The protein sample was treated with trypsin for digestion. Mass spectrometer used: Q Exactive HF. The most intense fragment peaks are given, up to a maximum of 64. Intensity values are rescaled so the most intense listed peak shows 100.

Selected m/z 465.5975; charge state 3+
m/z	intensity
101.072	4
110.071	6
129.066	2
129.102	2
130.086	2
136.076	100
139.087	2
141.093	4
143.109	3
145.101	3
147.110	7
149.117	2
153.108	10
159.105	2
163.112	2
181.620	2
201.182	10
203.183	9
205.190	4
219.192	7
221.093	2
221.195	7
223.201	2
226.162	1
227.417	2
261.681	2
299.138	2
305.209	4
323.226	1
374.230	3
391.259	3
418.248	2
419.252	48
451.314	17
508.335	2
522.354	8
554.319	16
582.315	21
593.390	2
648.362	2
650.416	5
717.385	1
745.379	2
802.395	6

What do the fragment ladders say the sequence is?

The precursor at m/z 465.5975, charge 3+, has a neutral mass of 1393.771 Da.

y series read C-terminus first; origin at water plus a proton (19.018):
y1 451.314: +432.296 = K(+304.21)
y2 522.354: +71.040 = A
y3 593.390: +71.036 = A
y4 650.416: +57.026 = G
Step from the final y ion to the whole peptide (MH+): 744.36 = a gap that this step does not resolve

The b series goes from the N-terminus, and its starting value is a proton (1.007):
b1 419.252: +418.245 = N with the terminal +304.21
b2 582.315: +163.063 = Y
b3 745.379: +163.064 = Y
b4 802.395: +57.016 = G
What remains between the final b ion and the whole peptide (MH+, less water)? 574.37 = a gap that this step does not resolve

The assignment is [+304.2054]-NYYGAAK[+304.2054], and calculation gives its mass as 1393.782 Da.

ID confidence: high
Fragment annotation: 451.314: y(1) | 226.162: y(1)++ | 522.354: y(2) | 261.681: y(2)++ | 593.390: y(3) | 650.416: y(4) | 419.252: b(1) | 582.315: b(2) | 745.379: b(3) | 802.395: b(4) | 391.259: a(1) | 554.319: a(2) | 717.385: a(3) | 101.072: int. GA-CO | 129.066: int. GA | 136.076: imm. Y | 305.209: tag ion